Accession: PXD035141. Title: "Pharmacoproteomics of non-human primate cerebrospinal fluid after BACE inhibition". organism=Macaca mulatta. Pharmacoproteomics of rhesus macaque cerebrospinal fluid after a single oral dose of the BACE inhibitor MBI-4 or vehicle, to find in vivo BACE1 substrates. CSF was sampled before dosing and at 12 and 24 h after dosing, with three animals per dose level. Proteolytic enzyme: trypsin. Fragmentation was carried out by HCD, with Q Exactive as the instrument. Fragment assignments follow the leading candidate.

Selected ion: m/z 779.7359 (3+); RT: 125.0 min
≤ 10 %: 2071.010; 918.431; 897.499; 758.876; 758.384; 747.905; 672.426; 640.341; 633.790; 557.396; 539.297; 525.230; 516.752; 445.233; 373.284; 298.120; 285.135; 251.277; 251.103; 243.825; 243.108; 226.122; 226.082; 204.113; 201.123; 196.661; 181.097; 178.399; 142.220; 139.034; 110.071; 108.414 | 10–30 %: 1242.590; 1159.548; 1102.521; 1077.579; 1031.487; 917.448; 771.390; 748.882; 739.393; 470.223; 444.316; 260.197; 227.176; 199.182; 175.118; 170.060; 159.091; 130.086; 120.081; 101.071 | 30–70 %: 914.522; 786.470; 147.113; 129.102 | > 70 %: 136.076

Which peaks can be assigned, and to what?
y1 +K 147.113, y2 +I 260.197, y3 +L 373.284, y4 +A 444.316, y5 +I 557.396, y6 +D 672.426, y7 +N 786.470, y8 +Q 914.522, y9 +Y 1077.579, y9(2+) 539.297, b2 +II 227.176, b5 +FHE 640.341, b7 +NY 917.448, b8 +N 1031.487, b9 +A 1102.521, b10 +G 1159.548, y1-H2O 129.102, y1-NH3 130.086, y8-NH3 897.499, b11-H2O 1242.590, a2 199.182, QN internal 243.108, FH internal 285.135, imm(Q) 101.071, imm(H) 110.071, imm(F) 120.081, imm(Y) 136.076

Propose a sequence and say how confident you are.
IIFHENYNAGTYQNDIALIK, 0.99

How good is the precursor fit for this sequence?
The error is +2.5 ppm, given a calculated m/z of 779.7340.

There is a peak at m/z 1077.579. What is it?
Assignment for m/z 1077.579: y9, i.e. the last 9 residues (YQNDIALIK), charge 1+.

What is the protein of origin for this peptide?
Group XIIA secretory phospholipase A2 (CFI, F7HTT9), residues 414 to 433 (other genes whose proteins hold it: 1).